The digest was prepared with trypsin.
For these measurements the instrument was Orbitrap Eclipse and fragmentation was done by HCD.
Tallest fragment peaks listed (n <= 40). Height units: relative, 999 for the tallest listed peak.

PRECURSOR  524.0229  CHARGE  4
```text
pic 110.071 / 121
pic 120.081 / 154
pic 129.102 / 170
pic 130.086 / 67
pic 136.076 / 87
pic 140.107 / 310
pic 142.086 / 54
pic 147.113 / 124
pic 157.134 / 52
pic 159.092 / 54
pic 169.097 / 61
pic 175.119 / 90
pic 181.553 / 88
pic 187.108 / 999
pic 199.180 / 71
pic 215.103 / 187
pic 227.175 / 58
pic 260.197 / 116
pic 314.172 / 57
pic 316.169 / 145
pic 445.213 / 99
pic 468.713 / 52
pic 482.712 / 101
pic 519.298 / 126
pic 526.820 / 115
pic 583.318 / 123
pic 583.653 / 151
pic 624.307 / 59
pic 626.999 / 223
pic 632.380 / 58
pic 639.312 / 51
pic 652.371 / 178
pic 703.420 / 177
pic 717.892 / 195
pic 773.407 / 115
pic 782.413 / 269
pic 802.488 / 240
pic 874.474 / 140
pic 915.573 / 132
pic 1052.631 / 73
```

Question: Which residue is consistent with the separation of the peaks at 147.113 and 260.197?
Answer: The difference is 113.084, which corresponds to leucine or isoleucine (L/I), residue mass 113.084.

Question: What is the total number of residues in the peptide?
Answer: Residue count: 18.

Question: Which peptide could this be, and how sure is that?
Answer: DVMK[+56.0262]EMGGHHIVALC[+57.0215]VLK (90%)

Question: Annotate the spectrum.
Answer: 147.113 -> y1; 260.197 -> y2; 519.298 -> y4; 632.380 -> y5; 703.420 -> y6; 802.488 -> y7; 915.573 -> y8; 1052.631 -> y9; 526.820 -> y9^2; 652.371 -> y12^2; 717.892 -> y13^2; 782.413 -> y14^2; 874.474 -> y15^2; 583.318 -> y15^3; 626.999 -> y16^3; 215.103 -> b2; 129.102 -> y1-H2O; 130.086 -> y1-NH3; 773.407 -> y14-H2O^2; 187.108 -> a2; 314.172 -> K[+56.0262]E internal; 316.169 -> MK[+56.0262] internal; 445.213 -> MK[+56.0262]E internal; 110.071 -> imm(H); 583.653 -> y15^3 M+1